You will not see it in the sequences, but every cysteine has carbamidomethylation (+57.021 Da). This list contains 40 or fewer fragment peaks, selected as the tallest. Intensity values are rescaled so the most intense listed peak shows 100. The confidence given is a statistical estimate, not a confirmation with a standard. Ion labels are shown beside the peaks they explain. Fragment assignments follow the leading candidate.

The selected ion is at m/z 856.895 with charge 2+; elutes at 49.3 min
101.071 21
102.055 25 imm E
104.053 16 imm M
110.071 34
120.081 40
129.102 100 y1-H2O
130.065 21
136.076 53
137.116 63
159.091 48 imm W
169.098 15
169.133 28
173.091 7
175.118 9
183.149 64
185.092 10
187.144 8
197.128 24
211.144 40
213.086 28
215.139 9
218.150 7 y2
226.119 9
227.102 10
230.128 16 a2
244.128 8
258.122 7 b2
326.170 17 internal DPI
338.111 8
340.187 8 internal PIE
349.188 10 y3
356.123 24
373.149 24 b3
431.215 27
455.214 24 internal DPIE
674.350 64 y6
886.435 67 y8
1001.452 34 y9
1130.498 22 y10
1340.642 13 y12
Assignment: WADPIEDPDPEVMAK, very high, 99%
Modifications: none
Observed mass: 1711.775 Da
Order not fixed by the main ion series: W1-A2, P4-I5, P8-D9, P10-V12, A14-K15

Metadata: Organism(s): Homo sapiens. The sample: material: cell lysate; method: SILAC, Q Exactive; silac pair: MCF-10A vs MCF-7. Fragmentation by HCD.